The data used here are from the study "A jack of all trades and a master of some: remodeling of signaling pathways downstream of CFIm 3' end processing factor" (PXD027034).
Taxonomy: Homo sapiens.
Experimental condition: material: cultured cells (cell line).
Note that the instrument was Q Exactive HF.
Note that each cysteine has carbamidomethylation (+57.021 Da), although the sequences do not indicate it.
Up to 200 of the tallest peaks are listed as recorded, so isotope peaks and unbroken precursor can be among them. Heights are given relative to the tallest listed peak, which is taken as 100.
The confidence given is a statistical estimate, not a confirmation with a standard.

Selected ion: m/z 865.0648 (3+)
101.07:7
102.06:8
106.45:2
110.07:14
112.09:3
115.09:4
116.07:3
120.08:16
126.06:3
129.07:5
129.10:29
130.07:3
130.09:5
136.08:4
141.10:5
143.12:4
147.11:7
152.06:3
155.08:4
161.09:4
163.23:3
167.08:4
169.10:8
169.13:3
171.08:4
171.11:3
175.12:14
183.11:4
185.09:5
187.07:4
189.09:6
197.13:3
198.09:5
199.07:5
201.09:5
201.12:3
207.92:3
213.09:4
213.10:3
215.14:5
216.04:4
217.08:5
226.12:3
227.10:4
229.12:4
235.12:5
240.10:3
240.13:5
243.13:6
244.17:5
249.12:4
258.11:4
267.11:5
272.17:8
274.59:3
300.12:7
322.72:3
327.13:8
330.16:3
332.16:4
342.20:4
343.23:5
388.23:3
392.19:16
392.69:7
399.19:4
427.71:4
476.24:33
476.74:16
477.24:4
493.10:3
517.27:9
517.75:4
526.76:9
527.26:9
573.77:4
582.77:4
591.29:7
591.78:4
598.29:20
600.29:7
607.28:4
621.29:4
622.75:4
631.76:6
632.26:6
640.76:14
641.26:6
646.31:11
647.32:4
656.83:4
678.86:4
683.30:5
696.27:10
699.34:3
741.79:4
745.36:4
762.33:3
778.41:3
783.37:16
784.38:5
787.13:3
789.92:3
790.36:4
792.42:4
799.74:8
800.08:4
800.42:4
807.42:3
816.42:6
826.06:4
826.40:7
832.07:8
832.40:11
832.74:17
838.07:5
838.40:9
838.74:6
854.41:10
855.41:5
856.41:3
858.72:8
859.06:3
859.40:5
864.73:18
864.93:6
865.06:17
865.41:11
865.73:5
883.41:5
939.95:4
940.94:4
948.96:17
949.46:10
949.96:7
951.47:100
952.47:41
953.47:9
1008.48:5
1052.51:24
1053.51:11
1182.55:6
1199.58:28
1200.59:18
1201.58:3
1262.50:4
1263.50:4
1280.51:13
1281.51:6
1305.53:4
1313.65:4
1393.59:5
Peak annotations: -
Shortlist: unknown
Observed mass: 2592.173 Da